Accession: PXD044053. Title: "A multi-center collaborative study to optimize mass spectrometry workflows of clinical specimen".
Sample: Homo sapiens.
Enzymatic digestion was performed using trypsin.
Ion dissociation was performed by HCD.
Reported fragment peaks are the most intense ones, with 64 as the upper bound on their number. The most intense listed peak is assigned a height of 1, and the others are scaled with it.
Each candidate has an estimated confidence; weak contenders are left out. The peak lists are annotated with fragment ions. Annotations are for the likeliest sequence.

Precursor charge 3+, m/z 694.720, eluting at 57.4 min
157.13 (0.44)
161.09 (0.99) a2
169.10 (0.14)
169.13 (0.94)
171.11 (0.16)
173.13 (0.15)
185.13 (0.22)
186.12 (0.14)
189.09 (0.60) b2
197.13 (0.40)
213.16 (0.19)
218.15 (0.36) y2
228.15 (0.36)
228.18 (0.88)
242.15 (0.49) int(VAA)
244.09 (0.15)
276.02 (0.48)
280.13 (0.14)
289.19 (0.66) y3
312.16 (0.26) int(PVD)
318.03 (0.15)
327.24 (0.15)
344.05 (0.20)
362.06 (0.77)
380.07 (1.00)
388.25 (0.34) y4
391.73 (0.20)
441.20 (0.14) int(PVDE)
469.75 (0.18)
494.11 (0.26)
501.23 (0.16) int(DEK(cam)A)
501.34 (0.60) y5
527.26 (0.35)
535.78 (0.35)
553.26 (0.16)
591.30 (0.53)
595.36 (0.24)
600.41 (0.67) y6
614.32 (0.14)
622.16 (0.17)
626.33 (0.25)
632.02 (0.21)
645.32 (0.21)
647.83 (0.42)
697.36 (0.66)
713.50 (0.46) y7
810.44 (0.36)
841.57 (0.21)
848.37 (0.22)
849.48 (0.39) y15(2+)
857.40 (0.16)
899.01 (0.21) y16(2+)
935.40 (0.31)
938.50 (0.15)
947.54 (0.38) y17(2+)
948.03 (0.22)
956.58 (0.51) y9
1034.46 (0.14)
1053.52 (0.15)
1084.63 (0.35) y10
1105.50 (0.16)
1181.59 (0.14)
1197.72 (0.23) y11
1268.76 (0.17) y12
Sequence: TSPVDEK(cam)ALQDQLVLVAAK - leaning; TSPVDE(cam)KALQDQLVLVAAK - doubtful; TSPVD(cam)EKALQDQLVLVAAK - doubtful